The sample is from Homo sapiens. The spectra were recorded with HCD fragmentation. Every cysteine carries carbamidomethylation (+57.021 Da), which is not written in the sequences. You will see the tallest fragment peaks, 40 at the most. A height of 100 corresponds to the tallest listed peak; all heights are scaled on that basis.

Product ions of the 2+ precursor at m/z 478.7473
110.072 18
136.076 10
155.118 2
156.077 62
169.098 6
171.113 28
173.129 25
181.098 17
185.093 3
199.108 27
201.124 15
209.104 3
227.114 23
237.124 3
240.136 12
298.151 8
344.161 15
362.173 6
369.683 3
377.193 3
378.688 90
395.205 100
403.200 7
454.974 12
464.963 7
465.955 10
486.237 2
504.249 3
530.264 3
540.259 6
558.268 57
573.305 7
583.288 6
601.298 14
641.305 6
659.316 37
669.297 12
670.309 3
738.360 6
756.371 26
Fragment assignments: y1 at 156.077; y2 at 227.114; y3 at 298.151; y4 at 395.205; y5 at 558.268; y6 at 659.316; y7 at 756.371; y7++ at 378.688; b2 at 201.124; y2-H2O at 209.104; y4-H2O at 377.193; y6-H2O at 641.305; y7-H2O at 738.360; y7-H2O++ at 369.683; a2 at 173.129; internal PA at 169.098; internal PT-CO at 171.113; internal PT-H2O at 181.098; internal SP at 185.093; internal PT at 199.108; internal PAA at 240.136; internal PTY-H2O at 344.161; internal PTY at 362.173; internal YPAA at 403.200; internal PTYPA at 530.264; internal PTYPAA at 601.298; imm H at 110.072; imm Y at 136.076
Plausible peptides: {"LSPTYPAAH": "99%"}
PTMs: none; Theoretical neutral mass: 955.4763 Da; Precursor mass error: +3.9 ppm; Share of listed intensity explained: 89%; Backbone bonds with an ion: 7 of 8; From protein: Sphingomyelin phosphodiesterase 2 (SMPD2, O60906); Location: 63-71; Neutral mass: 955.480 Da